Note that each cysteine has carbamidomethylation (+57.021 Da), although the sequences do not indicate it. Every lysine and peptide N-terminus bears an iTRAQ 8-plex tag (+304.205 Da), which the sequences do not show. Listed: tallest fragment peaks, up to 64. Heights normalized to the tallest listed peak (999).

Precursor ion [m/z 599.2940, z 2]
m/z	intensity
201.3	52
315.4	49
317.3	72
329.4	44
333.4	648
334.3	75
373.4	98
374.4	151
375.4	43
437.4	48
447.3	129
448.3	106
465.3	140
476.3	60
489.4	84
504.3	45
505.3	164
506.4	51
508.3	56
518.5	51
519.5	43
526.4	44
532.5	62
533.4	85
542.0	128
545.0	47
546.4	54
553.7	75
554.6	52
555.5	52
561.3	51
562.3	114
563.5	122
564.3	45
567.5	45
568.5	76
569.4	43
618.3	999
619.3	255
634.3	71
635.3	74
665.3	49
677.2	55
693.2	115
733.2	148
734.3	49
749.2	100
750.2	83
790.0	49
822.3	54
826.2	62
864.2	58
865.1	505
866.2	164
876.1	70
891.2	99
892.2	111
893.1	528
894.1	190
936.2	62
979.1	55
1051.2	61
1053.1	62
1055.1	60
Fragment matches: 618.3 -> y6 | 333.4 -> y3 | 865.1 -> b5 | 619.3 -> y6 isotope | 866.2 -> b5 isotope | 505.3 -> y5 | 733.2 -> y7 | 465.3 -> b1 | 693.2 -> b3 | 562.3 -> b2-H2O | 506.4 -> y5 isotope | 734.3 -> y7 isotope | 665.3 -> a3
Best match: CDIGDASR (almost certain)
Modifications: only the fixed ones
Intensity explained: 45%
Cleavages seen: 4 of 7
Observed mass: 1196.573 Da

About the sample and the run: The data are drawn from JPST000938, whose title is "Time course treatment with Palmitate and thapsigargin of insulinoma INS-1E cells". Species sampled: Rattus rattus. Recorded for this sample: material: INS-1E insulinoma cells; strain: INS-1E. Protein cleavage by trypsin. The measurements used LTQ Orbitrap Velos as the mass spectrometer and CID for fragmentation. Fragment tolerance: 0.5 m/z.